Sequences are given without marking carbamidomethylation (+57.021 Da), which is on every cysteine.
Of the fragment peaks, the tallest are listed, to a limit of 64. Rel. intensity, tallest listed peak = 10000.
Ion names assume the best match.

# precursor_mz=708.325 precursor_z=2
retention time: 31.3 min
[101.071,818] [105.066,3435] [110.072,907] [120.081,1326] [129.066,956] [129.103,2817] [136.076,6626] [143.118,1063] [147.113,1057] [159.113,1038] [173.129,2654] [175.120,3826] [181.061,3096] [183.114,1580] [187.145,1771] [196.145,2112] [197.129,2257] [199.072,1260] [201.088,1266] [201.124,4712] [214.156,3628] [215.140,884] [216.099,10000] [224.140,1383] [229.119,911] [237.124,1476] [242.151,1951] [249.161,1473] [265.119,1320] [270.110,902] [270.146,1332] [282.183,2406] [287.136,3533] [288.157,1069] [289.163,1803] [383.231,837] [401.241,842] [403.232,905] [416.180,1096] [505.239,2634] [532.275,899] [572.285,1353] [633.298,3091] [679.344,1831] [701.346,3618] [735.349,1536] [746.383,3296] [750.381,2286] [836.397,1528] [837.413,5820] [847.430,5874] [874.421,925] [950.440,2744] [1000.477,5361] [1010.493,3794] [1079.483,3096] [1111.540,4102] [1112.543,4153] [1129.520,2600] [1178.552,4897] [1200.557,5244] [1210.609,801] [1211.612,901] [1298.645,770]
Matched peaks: 175.120 -> y(1) | 403.232 -> y(3) | 532.275 -> y(4) | 679.344 -> y(5) | 750.381 -> y(6) | 837.413 -> y(7) | 1000.477 -> y(8) | 1129.520 -> y(9) | 1200.557 -> y(10) | 216.099 -> b(2) | 287.136 -> b(3) | 416.180 -> b(4) | 199.072 -> b(2)-NH3 | 270.110 -> b(3)-NH3 | 101.071 -> immonium Q | 120.081 -> immonium F | 136.076 -> immonium Y
Possible identities: {"SQAEYSAFEVER": "near certain"}
Modified residues: none
Chemical formula: C61H90N16O23
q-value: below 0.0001
Stretches of unproven order: S1-Q2, V10-E11

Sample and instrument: Conditions of this sample: organism: mouse cecal microbiota; treatment: 100% U-13C glucose labelling; medium: deoxygenated M9 medium with 0.3 g/L sodium thioglycolate; setting: anaerobic incubation. Proteins were proteolysed with trypsin. Instrument = Orbitrap Fusion Lumos; fragmentation = HCD.